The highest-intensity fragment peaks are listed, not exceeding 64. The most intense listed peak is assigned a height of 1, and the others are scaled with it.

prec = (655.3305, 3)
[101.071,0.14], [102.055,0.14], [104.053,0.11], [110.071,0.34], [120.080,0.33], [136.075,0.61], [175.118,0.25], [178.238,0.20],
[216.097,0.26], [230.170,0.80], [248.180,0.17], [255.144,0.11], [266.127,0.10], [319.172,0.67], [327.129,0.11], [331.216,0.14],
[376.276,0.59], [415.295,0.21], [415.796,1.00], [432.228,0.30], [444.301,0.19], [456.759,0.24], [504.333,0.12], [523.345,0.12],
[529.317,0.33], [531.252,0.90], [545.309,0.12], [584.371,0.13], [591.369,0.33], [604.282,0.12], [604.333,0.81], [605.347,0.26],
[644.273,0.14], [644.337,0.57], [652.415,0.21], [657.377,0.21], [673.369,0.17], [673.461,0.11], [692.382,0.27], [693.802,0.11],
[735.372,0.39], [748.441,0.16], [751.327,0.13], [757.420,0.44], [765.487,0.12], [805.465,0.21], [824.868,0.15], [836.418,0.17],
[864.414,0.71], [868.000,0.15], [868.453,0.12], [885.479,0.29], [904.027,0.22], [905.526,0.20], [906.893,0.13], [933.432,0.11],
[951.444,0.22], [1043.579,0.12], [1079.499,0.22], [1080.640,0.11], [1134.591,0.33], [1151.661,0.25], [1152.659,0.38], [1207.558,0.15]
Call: [+229.1629]-TLC[+57.0215]MESQQILPDGSR
Probability correct: 99%
Mods: a TMT 6/10/11-plex tag on the N-terminus and carbamidomethylation on C3
Chemical formula: C78[13C]4H139N22[15N]O28S2
Theoretical neutral mass: 1962.9706 Da
Error: -0.5 ppm
Fragment annotation: 101.071 is imm(Q), 102.055 is imm(E), 104.053 is imm(M), 175.118 is y1, 230.170 is cleaved tag, 266.127 is y5^2, 319.172 is y3, 331.216 is b1, 444.301 is b2, 531.252 is y5, 604.333 is b3, 644.337 is y6, 735.372 is b4, 757.420 is y7, 836.418 is a5, 864.414 is b5, 868.453 is y8-NH3, 885.479 is y8, 933.432 is b6-H2O, 951.444 is b6, 1079.499 is b7, 1207.558 is b8

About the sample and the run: The sample originates from Felis catus. Sample conditions: material: kidney cortex. enzyme=trypsin. Acquisition instrument: Orbitrap Fusion Lumos.